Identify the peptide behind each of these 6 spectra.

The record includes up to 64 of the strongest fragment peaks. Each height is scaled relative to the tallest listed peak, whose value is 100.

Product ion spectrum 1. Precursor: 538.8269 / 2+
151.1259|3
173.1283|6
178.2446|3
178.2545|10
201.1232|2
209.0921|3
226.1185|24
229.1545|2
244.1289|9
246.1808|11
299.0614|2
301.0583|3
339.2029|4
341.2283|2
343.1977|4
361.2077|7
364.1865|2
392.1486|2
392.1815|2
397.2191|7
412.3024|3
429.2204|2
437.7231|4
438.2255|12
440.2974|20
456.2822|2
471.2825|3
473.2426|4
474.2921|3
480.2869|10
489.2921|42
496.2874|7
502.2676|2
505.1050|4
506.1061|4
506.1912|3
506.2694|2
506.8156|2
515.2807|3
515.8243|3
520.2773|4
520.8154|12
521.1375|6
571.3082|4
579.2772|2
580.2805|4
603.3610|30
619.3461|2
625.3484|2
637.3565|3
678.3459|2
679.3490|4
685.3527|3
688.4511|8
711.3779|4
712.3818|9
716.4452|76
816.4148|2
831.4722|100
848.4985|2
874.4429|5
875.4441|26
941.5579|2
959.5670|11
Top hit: RLAVYIDKV [99%]
Elemental formula: C50H85N13O13; Explained intensity: 56%
Assignments: 229.1545 (y2-NH3) | 244.1289 (DK internal) | 246.1808 (y2) | 341.2283 (b3) | 343.1977 (y3-H2O) | 361.2077 (y3) | 392.1815 (YID internal) | 412.3024 (a4) | 440.2974 (b4) | 456.2822 (y4-H2O) | 471.2825 (b8-H2O++) | 474.2921 (y4) | 480.2869 (b8++) | 520.2773 (YIDK internal) | 603.3610 (b5) | 619.3461 (y5-H2O) | 637.3565 (y5) | 688.4511 (a6) | 716.4452 (b6) | 831.4722 (b7) | 941.5579 (b8-H2O) | 959.5670 (b8)

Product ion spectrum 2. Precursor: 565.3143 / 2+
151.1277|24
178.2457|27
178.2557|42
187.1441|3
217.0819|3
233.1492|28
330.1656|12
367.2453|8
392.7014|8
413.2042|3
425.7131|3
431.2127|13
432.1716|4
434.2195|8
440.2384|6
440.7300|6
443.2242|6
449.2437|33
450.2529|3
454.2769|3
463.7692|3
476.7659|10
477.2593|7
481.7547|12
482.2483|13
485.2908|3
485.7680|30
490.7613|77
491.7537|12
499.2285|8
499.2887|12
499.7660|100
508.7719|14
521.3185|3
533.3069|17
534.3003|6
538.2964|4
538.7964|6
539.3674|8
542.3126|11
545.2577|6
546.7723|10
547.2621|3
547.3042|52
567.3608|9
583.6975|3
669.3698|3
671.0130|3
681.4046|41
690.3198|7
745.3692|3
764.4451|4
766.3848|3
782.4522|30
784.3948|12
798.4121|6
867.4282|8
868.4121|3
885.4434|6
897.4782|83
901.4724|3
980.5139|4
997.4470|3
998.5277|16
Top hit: LPRSINTDTL [99%]
Elemental formula: C48H84N14O17; Explained intensity: 56%
Assignments: 217.0819 (TD internal) | 233.1492 (y2) | 330.1656 (y3-H2O) | 367.2453 (b3) | 431.2127 (y4-H2O) | 432.1716 (NTDT internal) | 440.2384 (b8-H2O++) | 440.7300 (b8-NH3++) | 449.2437 (b8++) | 454.2769 (b4) | 490.7613 (b9-H2O++) | 499.7660 (b9++) | 508.7719 (y9++) | 539.3674 (a5) | 545.2577 (y5-H2O) | 567.3608 (b5) | 669.3698 (PRSINT internal) | 681.4046 (b6) | 745.3692 (y7-H2O) | 764.4451 (b7-H2O) | 782.4522 (b7) | 897.4782 (b8) | 901.4724 (y8-H2O) | 980.5139 (b9-H2O) | 998.5277 (b9)

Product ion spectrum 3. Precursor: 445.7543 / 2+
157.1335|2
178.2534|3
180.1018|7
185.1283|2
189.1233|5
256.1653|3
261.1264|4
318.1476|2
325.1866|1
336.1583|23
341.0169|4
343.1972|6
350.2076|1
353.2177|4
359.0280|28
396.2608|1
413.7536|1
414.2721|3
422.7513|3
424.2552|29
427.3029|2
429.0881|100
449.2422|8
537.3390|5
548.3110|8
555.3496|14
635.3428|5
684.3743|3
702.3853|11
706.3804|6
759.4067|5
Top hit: ALASVIM(ox)GL [99%]
Elemental formula: C39H71N9O12S; Explained intensity: 48%
Assignments: 157.1335 (a2) | 185.1283 (b2) | 189.1233 (y2) | 256.1653 (b3) | 261.1264 (IM(ox) internal) | 318.1476 (y3-H2O) | 325.1866 (b4-H2O) | 336.1583 (y3) | 343.1972 (b4) | 413.7536 (precursor-CH4SO++) | 424.2552 (b5-H2O) | 449.2422 (y4) | 537.3390 (b6-H2O) | 548.3110 (y5) | 555.3496 (b6) | 635.3428 (y6) | 684.3743 (b7-H2O) | 702.3853 (b7) | 706.3804 (y7) | 759.4067 (b8)

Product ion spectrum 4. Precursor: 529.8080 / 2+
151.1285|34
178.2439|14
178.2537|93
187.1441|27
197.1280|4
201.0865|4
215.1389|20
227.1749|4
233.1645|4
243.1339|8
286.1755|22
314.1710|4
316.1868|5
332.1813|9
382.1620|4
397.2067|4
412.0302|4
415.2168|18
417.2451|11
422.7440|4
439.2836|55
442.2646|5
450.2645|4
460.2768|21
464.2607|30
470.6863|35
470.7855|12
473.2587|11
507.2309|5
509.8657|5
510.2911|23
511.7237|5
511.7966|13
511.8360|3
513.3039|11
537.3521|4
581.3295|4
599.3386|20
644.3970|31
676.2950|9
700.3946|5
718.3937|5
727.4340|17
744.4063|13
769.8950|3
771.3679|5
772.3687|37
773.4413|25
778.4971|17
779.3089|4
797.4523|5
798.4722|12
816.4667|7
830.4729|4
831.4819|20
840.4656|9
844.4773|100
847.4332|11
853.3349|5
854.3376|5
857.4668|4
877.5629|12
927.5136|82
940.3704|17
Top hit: TLAEIAKAEL [99%]
Elemental formula: C47H83N11O16; Explained intensity: 49%
Assignments: 187.1441 (a2) | 197.1280 (b2-H2O) | 201.0865 (AE internal) | 215.1389 (b2) | 243.1339 (y2-H2O) | 286.1755 (b3) | 314.1710 (y3-H2O) | 332.1813 (y3) | 397.2067 (b4-H2O) | 415.2168 (b4) | 422.7440 (y8++) | 442.2646 (y4-H2O) | 460.2768 (y4) | 464.2607 (b9++) | 510.2911 (b5-H2O) | 513.3039 (y5-H2O) | 581.3295 (b6-H2O) | 599.3386 (b6) | 644.3970 (y6) | 727.4340 (b7) | 773.4413 (y7) | 798.4722 (b8) | 844.4773 (y8) | 927.5136 (b9)

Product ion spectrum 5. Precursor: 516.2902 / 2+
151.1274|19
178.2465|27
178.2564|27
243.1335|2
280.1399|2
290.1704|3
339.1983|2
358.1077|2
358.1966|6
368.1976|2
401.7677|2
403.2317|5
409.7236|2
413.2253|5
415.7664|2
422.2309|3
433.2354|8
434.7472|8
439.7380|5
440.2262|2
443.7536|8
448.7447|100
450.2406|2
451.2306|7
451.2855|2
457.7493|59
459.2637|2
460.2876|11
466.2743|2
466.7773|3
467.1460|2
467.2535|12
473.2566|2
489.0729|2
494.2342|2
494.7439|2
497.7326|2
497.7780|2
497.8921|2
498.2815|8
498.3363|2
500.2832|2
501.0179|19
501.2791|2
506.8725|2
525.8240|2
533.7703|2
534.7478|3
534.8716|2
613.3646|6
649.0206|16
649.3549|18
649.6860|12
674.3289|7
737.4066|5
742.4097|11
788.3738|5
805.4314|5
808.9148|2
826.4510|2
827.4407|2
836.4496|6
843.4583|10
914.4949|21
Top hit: RLTELETAV [99%]
Elemental formula: C44H78N12O16; Explained intensity: 42%
Assignments: 243.1335 (EL internal) | 290.1704 (y3) | 413.2253 (b7-H2O++) | 422.2309 (b7++) | 448.7447 (b8-H2O++) | 457.7493 (b8++) | 500.2832 (b4) | 613.3646 (b5) | 742.4097 (b6) | 843.4583 (b7) | 914.4949 (b8)

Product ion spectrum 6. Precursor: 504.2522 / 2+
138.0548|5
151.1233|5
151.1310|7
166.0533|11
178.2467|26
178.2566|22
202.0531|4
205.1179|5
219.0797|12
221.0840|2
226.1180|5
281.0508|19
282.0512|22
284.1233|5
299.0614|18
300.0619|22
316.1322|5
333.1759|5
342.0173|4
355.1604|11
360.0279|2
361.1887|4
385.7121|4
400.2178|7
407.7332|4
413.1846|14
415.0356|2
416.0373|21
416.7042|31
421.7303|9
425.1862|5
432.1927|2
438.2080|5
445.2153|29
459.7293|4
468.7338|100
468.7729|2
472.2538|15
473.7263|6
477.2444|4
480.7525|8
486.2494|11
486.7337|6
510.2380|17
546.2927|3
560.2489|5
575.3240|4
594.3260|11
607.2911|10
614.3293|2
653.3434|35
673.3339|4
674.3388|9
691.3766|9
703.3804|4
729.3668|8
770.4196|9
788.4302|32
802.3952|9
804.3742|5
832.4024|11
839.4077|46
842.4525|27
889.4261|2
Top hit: APGEFRAIM(ox) [99%]
Elemental formula: C44H70N12O13S; Explained intensity: 36%
Assignments: 166.0533 (y1) | 226.1180 (b3) | 284.1233 (PGE internal) | 355.1604 (b4) | 421.7303 (b8++) | 459.7293 (y8-H2O++) | 468.7338 (y8++) | 472.2538 (precursor-CH4SO++) | 653.3434 (y5) | 729.3668 (b7) | 839.4077 (y7) | 842.4525 (b8)
Likely interfering peptide: AM(ox)PPPPPQGV (2+), giving 219.0797 (b2) | 316.1322 (b3) | 400.2178 (y4) | 413.1846 (b4) | 510.2380 (b5) | 594.3260 (y6) | 607.2911 (b6) | 691.3766 (y7) | 788.4302 (y8) | 832.4024 (b8) | 889.4261 (b9)

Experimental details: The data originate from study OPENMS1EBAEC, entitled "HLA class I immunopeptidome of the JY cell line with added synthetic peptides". Sample species: Homo sapiens. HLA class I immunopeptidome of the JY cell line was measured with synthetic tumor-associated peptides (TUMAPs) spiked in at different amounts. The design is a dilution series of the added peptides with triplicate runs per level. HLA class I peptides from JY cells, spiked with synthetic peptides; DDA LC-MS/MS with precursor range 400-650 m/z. Digestion enzyme: none used. The data were collected using CID fragmentation.